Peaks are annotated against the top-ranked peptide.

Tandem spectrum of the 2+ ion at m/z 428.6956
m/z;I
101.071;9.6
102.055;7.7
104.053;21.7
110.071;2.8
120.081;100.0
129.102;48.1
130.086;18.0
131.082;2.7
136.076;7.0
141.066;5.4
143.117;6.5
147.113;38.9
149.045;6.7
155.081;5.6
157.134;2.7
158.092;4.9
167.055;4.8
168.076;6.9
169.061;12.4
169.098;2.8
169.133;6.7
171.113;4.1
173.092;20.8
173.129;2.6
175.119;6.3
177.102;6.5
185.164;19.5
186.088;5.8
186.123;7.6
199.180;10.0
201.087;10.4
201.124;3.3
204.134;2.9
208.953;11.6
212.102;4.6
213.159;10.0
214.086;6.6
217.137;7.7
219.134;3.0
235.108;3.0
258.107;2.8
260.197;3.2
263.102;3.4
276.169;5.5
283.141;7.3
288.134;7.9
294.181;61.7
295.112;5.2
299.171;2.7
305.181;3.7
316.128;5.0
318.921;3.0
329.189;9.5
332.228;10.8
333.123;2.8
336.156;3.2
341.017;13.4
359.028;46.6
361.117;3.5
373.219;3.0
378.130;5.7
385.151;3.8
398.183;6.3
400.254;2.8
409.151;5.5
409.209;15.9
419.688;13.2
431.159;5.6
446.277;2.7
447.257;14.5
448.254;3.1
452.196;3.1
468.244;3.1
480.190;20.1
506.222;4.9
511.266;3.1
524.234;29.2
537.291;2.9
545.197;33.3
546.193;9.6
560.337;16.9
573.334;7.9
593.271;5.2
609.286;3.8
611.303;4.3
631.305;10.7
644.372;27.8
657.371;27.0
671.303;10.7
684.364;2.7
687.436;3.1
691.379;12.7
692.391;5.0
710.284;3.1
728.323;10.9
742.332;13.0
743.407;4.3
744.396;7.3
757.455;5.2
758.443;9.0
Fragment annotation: 147.113 -> y1 +K, 294.181 -> y2 +F, 409.209 -> y3 +D, 524.234 -> y4 +D, 671.303 -> y5 +F, 336.156 -> y5^2, 728.323 -> y6 +G, 186.088 -> b2 +QG, 710.284 -> b6, 129.102 -> y1-18, 130.086 -> y1-17, 276.169 -> y2-18, 506.222 -> y4-18, 168.076 -> b2-18, 169.061 -> b2-17, 316.128 -> b3-17, 431.159 -> b4-17, 545.197 -> b5-18, 101.071 -> a1, 158.092 -> a2, 419.688 -> prec-18^2, 378.130 -> internal FDD, 120.081 -> Imm-F
Ranking:
* QGFDDFK: confident, 99%
Theoretical neutral mass: 855.3763 Da | Precursor error: +0.4 ppm | Matched intensity: 43% | Backbone bonds with an ion: 6 of 6 | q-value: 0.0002 | Observed mass: 855.377 Da | Order taken from the database: none
Probable second peptide in the scan: FM[Oxidation]NAIMLDGKK (3+), giving 295.112 -> b2, 332.228 -> y3, 409.151 -> b3, 447.257 -> y4, 480.190 -> b4, 560.337 -> y5, 593.271 -> b5, 691.379 -> y6

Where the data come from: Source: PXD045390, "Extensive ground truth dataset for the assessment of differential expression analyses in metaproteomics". The digestion used trypsin. Recorded with HCD fragmentation (instrument: Orbitrap Exploris 480).